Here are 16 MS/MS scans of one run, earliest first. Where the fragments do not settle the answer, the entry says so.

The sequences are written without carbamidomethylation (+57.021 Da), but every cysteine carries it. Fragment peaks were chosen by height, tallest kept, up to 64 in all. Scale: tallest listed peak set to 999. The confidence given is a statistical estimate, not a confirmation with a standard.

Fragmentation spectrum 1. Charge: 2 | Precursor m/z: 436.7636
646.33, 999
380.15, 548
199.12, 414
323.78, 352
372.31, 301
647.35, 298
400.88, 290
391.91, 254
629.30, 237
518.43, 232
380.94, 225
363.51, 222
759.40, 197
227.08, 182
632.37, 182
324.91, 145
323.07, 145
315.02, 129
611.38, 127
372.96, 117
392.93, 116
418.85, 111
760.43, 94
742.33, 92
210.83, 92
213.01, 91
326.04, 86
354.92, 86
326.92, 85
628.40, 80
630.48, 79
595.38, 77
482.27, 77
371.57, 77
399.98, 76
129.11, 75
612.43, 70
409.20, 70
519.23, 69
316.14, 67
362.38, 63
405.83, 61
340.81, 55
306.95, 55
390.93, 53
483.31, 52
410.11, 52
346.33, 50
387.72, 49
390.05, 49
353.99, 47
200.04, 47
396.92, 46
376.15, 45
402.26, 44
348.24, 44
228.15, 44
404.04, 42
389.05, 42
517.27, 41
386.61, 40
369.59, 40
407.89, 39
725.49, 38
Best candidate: ILKKQNE (0.45) / IIKKEGAN (0.35) / ILQKENK (0.15)
Precursor neutral mass: 871.513 Da
Explained peaks (first sequence): 199.12 a2+, 227.08 b2+, 323.78 y5++, 380.15 y6++, 390.05 y3+, 483.31 b4+, 611.38 b5+, 629.30 y5-NH3+, 630.48 y5-NH3+ isotope, 646.33 y5+, 647.35 y5+ isotope, 725.49 b6+, 742.33 y6-NH3+, 759.40 y6+, 760.43 y6+ isotope

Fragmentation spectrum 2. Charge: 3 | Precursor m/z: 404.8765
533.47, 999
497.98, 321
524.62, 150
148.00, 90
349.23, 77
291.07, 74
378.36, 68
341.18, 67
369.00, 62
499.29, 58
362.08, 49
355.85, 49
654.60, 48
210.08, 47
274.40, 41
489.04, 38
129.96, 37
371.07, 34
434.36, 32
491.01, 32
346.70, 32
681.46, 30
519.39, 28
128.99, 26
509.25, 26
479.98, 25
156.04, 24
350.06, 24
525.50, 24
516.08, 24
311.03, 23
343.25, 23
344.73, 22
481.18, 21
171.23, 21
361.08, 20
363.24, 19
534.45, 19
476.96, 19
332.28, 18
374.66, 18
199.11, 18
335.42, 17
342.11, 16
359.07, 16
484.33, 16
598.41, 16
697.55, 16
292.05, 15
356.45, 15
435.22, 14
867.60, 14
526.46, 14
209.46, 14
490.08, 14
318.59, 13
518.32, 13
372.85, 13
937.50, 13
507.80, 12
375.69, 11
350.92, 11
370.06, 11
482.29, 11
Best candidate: FKEYIAEALE (0.40)
Precursor neutral mass: 1211.608 Da
Explained peaks: 148.00 y1+, 341.18 b5++, 533.47 y9++ or b9++, 681.46 b5+

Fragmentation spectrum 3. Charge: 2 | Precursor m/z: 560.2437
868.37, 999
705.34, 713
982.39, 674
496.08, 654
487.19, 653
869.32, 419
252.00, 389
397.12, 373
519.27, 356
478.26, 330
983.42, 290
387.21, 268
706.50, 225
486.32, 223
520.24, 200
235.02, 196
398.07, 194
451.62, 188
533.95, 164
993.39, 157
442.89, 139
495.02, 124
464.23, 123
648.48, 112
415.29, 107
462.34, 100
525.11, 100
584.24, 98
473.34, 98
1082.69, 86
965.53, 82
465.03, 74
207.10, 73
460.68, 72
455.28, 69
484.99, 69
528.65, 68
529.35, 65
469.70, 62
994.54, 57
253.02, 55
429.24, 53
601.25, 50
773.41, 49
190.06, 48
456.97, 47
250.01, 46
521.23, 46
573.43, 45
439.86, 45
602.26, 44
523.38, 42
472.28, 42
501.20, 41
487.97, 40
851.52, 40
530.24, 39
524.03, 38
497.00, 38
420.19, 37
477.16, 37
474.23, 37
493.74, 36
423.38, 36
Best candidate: HNYGEGSARE (0.99)
Mods: none
Molecular formula: C45H66N16O18
Precursor neutral mass: 1118.473 Da
Explained peaks: 235.02 b2-NH3+, 252.00 b2+, 387.21 a3+, 397.12 b3-H2O+, 415.29 b3+, 455.28 b4-NH3+, 462.34 y4+, 472.28 b4+, 501.20 y5-H2O+, 519.27 y5+, 584.24 b5-NH3+, 601.25 b5+, 648.48 y6+, 705.34 y7+, 706.50 y7+ isotope, 851.52 y8-NH3+, 868.37 y8+, 869.32 y8+ isotope, 965.53 y9-NH3+, 982.39 y9+, 983.42 y9+ isotope

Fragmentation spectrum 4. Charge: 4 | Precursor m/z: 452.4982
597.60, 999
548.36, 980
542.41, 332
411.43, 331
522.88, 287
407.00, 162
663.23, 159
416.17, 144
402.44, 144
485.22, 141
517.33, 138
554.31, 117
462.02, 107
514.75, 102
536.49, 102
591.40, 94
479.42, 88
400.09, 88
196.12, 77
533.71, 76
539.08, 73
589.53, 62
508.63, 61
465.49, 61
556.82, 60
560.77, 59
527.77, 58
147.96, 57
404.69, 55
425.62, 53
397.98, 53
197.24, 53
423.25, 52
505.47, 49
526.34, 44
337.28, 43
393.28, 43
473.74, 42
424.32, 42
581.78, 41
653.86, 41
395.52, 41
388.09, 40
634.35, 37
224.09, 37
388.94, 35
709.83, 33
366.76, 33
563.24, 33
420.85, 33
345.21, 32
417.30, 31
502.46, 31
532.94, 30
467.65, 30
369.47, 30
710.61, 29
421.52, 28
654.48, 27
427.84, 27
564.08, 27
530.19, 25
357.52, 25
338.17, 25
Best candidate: QILKGSEEKKRNFTE (0.98)
Mods: none
Molecular formula: C78H131N23O26
Precursor neutral mass: 1805.964 Da
Explained peaks: 462.02 y7++, 485.22 y12+++, 522.88 y13+++, 554.31 b14+++ or y14-H2O+++, 663.23 y11++

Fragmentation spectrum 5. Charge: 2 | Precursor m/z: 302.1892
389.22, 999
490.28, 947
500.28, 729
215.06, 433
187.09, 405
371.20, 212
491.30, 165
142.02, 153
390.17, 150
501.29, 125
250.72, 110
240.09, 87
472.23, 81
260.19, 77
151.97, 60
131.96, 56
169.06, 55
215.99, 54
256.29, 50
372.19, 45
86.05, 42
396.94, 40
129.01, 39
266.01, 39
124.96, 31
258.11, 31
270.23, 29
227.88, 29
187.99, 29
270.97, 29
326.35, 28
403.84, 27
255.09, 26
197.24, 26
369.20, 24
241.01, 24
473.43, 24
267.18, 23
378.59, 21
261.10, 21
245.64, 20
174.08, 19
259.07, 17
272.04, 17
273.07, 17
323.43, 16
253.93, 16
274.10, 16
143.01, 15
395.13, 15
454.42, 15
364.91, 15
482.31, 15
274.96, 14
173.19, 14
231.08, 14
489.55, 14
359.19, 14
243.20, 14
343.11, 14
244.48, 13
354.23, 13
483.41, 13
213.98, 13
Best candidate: unidentified
Precursor neutral mass: 602.364 Da

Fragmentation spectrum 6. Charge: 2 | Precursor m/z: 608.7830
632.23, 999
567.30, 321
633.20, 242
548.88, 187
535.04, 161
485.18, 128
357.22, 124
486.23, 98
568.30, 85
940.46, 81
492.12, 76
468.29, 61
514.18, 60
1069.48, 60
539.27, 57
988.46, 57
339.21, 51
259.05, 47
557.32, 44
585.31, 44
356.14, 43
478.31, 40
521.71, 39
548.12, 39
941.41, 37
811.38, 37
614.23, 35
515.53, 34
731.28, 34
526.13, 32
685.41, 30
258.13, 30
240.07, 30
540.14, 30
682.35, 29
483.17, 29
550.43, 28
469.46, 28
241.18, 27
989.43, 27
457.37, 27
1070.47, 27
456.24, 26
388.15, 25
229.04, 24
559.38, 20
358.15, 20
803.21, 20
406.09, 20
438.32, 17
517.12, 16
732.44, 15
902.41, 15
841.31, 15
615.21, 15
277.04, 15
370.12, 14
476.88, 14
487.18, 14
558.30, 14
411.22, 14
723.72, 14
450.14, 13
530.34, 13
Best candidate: no peptide assigned
Precursor neutral mass: 1215.551 Da

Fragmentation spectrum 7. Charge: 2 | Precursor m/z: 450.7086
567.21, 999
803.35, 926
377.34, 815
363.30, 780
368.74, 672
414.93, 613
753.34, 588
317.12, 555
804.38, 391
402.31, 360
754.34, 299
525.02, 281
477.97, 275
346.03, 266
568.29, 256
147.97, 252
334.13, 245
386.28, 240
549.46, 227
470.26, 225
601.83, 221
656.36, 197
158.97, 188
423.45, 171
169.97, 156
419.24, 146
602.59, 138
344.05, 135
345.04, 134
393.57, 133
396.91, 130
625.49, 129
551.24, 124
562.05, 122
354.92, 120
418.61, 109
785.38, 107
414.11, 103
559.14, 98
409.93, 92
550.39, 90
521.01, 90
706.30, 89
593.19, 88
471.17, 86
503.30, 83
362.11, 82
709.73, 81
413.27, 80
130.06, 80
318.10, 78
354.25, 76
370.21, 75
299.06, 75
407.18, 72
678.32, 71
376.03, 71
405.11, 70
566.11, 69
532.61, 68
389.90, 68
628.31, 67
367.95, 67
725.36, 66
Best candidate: PPKEDWE (0.60)
Precursor neutral mass: 899.403 Da
Explained peaks: 130.06 y1-H2O+, 147.97 y1+, 158.97 immonium W, 334.13 y2+, 377.34 b6++, 402.31 y6++, 567.21 b5+, 568.29 b5+ isotope, 706.30 y5+, 725.36 a6+, 753.34 b6+, 754.34 b6+ isotope, 785.38 y6-H2O+, 803.35 y6+, 804.38 y6+ isotope

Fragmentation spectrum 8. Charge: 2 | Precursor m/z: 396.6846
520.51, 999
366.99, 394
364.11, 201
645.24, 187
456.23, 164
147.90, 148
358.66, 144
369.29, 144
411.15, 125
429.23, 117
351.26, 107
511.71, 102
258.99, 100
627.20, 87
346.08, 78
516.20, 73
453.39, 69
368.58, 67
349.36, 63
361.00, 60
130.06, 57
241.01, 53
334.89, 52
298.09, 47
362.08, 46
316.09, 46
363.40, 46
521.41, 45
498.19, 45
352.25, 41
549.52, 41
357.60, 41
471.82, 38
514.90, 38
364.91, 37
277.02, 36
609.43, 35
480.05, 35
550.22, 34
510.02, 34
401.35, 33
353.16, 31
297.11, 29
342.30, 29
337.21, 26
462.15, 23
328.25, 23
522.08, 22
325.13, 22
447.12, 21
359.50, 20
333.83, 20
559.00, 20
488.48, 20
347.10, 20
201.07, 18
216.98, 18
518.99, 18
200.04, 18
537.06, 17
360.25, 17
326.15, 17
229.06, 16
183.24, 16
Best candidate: LDSLSEE (0.65) / SLDLSEE (0.15)
Precursor neutral mass: 791.355 Da
Explained peaks (first sequence): 147.90 y1+, 201.07 a2+, 229.06 b2+, 258.99 y2-H2O+, 277.02 y2+, 298.09 b3-H2O+, 316.09 b3+, 346.08 y3-H2O+, 364.11 y3+, 364.91 y3+ isotope, 411.15 b4-H2O+, 429.23 b4+, 498.19 b5-H2O+, 516.20 b5+, 627.20 b6-H2O+, 645.24 b6+

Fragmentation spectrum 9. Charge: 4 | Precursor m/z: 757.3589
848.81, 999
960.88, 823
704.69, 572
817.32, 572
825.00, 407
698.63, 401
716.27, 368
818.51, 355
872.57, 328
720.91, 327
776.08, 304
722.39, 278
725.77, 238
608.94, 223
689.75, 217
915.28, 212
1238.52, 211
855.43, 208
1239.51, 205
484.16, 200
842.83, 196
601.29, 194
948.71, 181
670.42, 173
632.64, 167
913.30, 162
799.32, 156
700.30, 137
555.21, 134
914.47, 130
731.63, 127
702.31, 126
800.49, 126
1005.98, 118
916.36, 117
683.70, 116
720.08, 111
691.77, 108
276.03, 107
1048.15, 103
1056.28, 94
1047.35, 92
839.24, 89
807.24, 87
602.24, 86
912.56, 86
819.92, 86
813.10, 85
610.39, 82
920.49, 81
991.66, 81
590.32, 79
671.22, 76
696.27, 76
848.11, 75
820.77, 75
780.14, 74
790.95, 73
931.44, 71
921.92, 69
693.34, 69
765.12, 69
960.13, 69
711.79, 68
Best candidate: IHADGKKLQVMCQAQDADTVDFAAQHE (0.99)
Mods: only the fixed ones
Molecular formula: C127H200N38O44S2
Precursor neutral mass: 3025.406 Da
Explained peaks: 484.16 y4+, 555.21 y5+, 608.94 b16+++, 632.64 b17+++, 702.31 y6+, 704.69 b19+++, 722.39 a7+, 776.08 b21+++, 790.95 b14++, 799.32 y7-H2O+, 817.32 y7+, 818.51 y7+ isotope, 825.00 b22+++, 848.81 b23+++, 855.43 b15++, 872.57 b24+++, 912.56 b16++, 960.13 y17-H2O++, 960.88 b26+++, 991.66 b9+, 1056.28 b19++

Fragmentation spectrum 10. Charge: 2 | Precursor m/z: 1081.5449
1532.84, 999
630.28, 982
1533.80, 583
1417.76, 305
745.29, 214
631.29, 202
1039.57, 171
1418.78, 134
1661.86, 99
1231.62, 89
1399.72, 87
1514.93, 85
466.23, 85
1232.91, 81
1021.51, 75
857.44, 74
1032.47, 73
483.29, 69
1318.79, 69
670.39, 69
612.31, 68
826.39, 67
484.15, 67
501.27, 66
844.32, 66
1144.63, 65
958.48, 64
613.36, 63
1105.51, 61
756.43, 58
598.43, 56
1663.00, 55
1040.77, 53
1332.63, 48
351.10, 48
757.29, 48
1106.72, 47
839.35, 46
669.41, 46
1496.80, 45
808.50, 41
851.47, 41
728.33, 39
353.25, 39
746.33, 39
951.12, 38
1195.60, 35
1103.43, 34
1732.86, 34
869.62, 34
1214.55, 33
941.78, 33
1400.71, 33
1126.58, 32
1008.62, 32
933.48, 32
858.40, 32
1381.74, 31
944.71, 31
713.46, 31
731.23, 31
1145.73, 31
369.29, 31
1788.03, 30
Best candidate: ISTKAPASTTVSSSVDPGTINE (0.99)
Mods: none
Molecular formula: C90H152N24O37
Precursor neutral mass: 2161.075 Da
Explained peaks: 483.29 b5-H2O+, 501.27 b5+, 598.43 b6+, 612.31 y6-H2O+, 630.28 y6+, 631.29 y6+ isotope, 669.41 b7+, 745.29 y7+, 746.33 y7+ isotope, 756.43 b8+, 826.39 y8-H2O+, 839.35 b9-H2O+, 844.32 y8+, 857.44 b9+, 858.40 b9+ isotope, 958.48 b10+, 1039.57 b11-H2O+, 1040.77 b11-H2O+ isotope, 1105.51 y11+, 1126.58 b12-H2O+, 1144.63 b12+, 1145.73 b12+ isotope, 1214.55 b13-NH3+, 1231.62 b13+, 1318.79 b14+, 1399.72 b15-H2O+, 1417.76 b15+, 1418.78 b15+ isotope, 1532.84 b16+, 1533.80 b16+ isotope, 1661.86 y17+, 1663.00 y17+ isotope, 1732.86 y18+

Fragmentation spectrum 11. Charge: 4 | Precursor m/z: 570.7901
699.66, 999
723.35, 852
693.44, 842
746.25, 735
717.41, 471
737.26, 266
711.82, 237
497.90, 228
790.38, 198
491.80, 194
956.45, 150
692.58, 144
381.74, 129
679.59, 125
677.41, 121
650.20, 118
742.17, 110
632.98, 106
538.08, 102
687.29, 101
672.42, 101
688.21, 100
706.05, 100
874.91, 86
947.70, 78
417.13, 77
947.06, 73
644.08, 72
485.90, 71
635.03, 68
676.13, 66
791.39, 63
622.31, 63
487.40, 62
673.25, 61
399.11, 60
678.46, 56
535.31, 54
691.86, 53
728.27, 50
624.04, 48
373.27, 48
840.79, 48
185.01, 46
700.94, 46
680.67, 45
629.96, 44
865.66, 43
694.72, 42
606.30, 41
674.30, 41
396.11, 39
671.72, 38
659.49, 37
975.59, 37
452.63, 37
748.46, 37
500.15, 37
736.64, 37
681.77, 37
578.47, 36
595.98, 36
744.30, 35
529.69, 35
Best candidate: LAGKYGSLPEDKDLKFTPDGE (0.98)
Mods: none
Molecular formula: C102H158N24O35
Precursor neutral mass: 2279.131 Da
Explained peaks: 185.01 b2+, 399.11 y4-H2O+, 417.13 y4+, 497.90 y13+++, 632.98 y11++, 677.41 b7+, 678.46 b7+ isotope, 699.66 y19+++, 711.82 b20+++, 723.35 y20+++, 746.25 y13++, 790.38 b8+, 791.39 b8+ isotope, 874.91 y16++, 956.45 y17++

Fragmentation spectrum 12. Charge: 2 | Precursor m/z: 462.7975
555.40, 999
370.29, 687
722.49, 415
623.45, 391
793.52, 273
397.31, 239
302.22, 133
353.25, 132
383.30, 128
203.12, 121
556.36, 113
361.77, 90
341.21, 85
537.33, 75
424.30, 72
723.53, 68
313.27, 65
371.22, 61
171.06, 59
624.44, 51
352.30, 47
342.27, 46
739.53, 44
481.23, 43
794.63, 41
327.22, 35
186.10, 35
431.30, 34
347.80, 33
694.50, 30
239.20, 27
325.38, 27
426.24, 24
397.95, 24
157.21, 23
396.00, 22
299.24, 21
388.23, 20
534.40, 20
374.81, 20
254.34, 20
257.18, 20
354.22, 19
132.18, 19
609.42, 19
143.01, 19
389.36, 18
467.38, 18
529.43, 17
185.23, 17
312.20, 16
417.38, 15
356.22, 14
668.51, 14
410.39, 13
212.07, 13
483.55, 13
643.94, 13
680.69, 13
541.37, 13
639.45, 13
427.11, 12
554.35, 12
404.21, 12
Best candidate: not identified
Precursor neutral mass: 923.580 Da

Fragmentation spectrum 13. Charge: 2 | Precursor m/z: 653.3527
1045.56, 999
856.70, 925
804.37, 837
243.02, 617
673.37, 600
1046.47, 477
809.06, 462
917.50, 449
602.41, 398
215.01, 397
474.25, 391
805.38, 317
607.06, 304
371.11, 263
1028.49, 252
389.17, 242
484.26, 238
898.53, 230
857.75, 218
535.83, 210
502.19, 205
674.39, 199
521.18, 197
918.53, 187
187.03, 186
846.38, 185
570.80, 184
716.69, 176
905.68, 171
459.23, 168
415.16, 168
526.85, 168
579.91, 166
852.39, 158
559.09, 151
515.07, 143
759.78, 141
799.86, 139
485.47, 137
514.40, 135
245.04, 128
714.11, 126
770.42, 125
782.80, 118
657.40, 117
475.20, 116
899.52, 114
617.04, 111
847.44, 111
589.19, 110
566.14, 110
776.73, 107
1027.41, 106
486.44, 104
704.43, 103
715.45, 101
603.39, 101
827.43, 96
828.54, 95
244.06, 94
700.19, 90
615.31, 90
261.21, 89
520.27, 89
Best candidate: no peptide assigned
Precursor neutral mass: 1304.691 Da

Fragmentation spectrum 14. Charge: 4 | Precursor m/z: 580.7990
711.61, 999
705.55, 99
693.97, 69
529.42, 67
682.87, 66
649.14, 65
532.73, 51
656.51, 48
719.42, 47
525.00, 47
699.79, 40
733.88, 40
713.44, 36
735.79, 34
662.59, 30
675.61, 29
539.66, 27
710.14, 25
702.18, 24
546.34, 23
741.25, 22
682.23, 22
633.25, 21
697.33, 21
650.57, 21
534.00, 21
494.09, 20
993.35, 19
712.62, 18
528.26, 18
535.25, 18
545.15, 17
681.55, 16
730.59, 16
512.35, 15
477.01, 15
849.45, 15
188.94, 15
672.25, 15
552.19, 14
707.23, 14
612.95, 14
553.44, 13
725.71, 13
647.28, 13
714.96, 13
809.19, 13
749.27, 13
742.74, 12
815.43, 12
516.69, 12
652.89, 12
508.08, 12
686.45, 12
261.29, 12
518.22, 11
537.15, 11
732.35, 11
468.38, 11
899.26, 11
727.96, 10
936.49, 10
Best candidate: unassigned
Precursor neutral mass: 2319.167 Da

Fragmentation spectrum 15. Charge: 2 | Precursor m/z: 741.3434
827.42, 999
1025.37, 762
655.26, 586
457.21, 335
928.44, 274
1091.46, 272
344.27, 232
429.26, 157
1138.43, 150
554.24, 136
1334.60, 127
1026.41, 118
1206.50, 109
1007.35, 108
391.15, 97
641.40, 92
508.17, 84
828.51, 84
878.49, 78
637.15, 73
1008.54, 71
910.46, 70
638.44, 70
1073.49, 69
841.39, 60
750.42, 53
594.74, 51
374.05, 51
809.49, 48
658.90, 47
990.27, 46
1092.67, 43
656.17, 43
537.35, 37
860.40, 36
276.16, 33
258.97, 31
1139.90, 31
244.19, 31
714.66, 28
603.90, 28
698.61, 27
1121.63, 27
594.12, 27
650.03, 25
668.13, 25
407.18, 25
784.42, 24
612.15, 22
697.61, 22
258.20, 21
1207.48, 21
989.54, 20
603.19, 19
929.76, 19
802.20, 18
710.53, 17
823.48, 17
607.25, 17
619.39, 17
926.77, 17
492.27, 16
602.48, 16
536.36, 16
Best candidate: not identified
Precursor neutral mass: 1480.672 Da

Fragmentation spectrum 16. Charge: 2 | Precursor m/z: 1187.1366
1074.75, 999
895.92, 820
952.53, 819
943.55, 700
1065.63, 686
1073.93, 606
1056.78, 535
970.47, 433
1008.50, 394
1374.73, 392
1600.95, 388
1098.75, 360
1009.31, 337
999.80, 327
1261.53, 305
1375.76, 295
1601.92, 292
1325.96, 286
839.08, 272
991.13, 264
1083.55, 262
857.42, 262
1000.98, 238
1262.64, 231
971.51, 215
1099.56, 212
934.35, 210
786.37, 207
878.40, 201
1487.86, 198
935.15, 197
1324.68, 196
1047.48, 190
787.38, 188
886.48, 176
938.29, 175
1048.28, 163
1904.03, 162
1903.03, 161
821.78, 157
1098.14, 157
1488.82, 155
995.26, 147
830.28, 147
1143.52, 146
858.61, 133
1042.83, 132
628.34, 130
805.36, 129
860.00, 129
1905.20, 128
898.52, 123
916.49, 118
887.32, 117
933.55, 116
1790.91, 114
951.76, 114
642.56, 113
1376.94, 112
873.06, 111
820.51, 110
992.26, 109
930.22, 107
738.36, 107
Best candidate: LIPSNSNKGTALQYITSNILPE (0.90)
Mods: none
Molecular formula: C105H173N27O35
Precursor neutral mass: 2372.259 Da
Explained peaks: 886.48 y8+, 887.32 y8+ isotope, 1008.50 b19++, 1073.93 y20++, 1083.55 b11+, 1324.68 b13+, 1487.86 b14+, 1488.82 b14+ isotope, 1600.95 b15+, 1601.92 b15+ isotope, 1903.03 b18+, 1904.03 b18+ isotope

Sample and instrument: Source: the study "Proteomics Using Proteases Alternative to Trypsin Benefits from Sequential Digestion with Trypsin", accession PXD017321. Sample from Schizosaccharomyces pombe OY26. Experimental condition: strain: oy26; material: whole cell lysate; extract: in-gel digest with GluC. Protease used: Glu-C. Instrument and fragmentation method: LTQ Orbitrap Elite, CID. Fragment m/z values are accurate only to about 0.5.